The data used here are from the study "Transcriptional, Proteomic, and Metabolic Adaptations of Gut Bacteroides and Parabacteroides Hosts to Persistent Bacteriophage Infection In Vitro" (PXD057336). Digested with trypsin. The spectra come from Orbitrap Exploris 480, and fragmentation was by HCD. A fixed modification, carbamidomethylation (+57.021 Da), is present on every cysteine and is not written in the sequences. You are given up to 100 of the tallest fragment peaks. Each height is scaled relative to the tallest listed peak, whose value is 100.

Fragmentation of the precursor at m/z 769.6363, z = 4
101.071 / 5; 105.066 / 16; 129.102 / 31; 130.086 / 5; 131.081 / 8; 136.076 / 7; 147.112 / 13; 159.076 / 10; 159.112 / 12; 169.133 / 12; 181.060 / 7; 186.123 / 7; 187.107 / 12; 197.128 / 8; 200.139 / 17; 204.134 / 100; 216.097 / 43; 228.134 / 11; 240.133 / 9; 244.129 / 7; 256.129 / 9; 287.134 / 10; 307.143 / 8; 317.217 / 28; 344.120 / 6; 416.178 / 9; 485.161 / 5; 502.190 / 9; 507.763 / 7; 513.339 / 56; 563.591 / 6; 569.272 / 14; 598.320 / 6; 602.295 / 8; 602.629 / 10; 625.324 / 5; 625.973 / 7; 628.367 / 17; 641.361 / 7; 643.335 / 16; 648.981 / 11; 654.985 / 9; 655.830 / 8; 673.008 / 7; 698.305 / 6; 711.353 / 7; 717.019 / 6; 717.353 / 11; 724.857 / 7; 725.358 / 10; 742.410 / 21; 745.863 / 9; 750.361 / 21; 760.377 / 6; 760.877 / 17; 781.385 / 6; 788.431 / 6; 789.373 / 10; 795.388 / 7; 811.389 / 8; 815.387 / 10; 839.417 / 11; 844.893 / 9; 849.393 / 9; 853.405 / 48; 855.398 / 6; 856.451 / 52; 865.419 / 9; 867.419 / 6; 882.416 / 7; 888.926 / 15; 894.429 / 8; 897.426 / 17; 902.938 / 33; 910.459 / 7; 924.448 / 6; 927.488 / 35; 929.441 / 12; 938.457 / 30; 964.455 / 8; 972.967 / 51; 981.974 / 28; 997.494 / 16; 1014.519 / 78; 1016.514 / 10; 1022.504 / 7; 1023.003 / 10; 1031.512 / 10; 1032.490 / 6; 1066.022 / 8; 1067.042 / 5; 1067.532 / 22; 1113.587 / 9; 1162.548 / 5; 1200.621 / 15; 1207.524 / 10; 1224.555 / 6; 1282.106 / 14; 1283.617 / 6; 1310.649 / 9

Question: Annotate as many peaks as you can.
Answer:
- y1, 147.112
- y2, 204.134
- y3, 317.217
- y3 2+, 159.112
- y5, 513.339
- y6, 628.367
- y7, 742.410
- y8, 856.451
- y9, 927.488
- y10, 1014.519
- y10 2+, 507.763
- y11, 1113.587
- y12, 1200.621
- b2, 216.097
- b3, 287.134
- b4, 416.178
- b6, 643.335
- b8, 815.387
- b11, 1207.524
- b13 2+, 724.857
- b14 2+, 789.373
- b15 2+, 853.405
- b15 3+, 569.272
- b16 2+, 902.938
- b16 3+, 602.295
- b17 2+, 938.457
- b17 3+, 625.973
- b18 2+, 981.974
- b18 3+, 654.985
- b19 2+, 1031.512
- b20 3+, 717.019
- b24 2+, 1282.106
- y1-H2O, 129.102
- y1-NH3, 130.086
- y2-H2O, 186.123
- y2-NH3, 187.107
- y8-NH3, 839.417
- y9-NH3, 910.459
- y10-NH3, 997.494
- b6-H2O, 625.324
- b15-NH3 2+, 844.893
- b16-NH3 2+, 894.429
- b18-H2O 2+, 972.967
- b19-H2O 2+, 1022.504
- b19-NH3 2+, 1023.003
- b20-H2O 2+, 1066.022
- int(AS-CO), 131.081
- int(AS), 159.076
- int(PV-CO), 169.133
- int(PV), 197.128
- int(QV-CO), 200.139
- int(QV), 228.134
- int(DK), 244.129
- int(NND), 344.120
- Imm-Q, 101.071
- Imm-Y, 136.076
- b16 3+ isotope, 602.629
- b20 3+ isotope, 717.353
- b13 2+ isotope, 725.358

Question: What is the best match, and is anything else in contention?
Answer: SQAEKVGDNYDKIEQVASVSANNDPVIGK
Posterior probability: 99%
Close rivals: n/a

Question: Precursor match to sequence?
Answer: Using the theoretical m/z of 769.6362, one obtains an error of +0.1 ppm.

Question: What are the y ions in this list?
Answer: y1, y2, y3, y5, y6, y7, y8, y9, y10, y11 and y12.

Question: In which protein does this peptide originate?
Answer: Chaperonin GroEL (groL, A0A414L7M1, Bacteroides intestinalis), residues 132 to 160 (not unique: other genes encoding it, 1).